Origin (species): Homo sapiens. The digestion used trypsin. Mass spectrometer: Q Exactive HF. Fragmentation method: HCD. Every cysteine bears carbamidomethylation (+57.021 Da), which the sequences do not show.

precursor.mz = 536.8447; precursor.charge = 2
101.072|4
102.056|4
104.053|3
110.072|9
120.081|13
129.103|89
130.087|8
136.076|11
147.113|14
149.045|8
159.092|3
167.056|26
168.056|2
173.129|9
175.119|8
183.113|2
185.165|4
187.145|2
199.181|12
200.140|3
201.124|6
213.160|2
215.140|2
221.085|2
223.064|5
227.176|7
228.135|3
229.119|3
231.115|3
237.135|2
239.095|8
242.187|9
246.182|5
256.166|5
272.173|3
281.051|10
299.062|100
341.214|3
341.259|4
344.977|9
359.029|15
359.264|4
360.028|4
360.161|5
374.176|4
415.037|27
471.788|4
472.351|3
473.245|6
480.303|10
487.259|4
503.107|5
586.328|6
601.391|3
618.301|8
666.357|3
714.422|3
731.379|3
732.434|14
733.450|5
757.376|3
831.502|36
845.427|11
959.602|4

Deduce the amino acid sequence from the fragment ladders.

The uncharged mass of the precursor at m/z 536.8447 (2+) is 1071.675 Da.

y series, C-terminal end first, starting from the mass of water plus a proton (19.018):
y1 147.113: +128.095 = K
y2 246.182: +99.069 = V
y3 359.264: +113.082 = L/I
y4 472.351: +113.087 = L/I
y5 601.391: +129.040 = E
y6 732.434: +131.043 = M
y7 831.502: +99.068 = V
y8 959.602: +128.100 = K
Delta (MH+ - last y): 113.08 = L/I

b ions in order from the N-terminus, measured from a proton (1.007):
b2 242.187: +241.180 = a gap consistent with K + L/I
b3 341.259: +99.072 = V
b? 714.422: +373.163 = a gap, left open
End of the b ladder to MH+ - H2O: 340.25 = a gap, left open

The assignment is IKVMELLVK, and calculation gives its mass as 1071.673 Da. Note that the steps do not separate L from I.

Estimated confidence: 0.99
Assignments: y1 (147.113), y2 (246.182), y3 (359.264), y4 (472.351), y5 (601.391), y6 (732.434), y7 (831.502), y8 (959.602), y8^2 (480.303), b2 (242.187), b3 (341.259), b6 (714.422), y1-18 (129.103), y1-17 (130.087), y8-17^2 (471.788), b4-17^2 (228.135), int VME (360.161), int MEL (374.176), int VMEL (473.245), int MELL (487.259), immonium E (102.056), immonium M (104.053)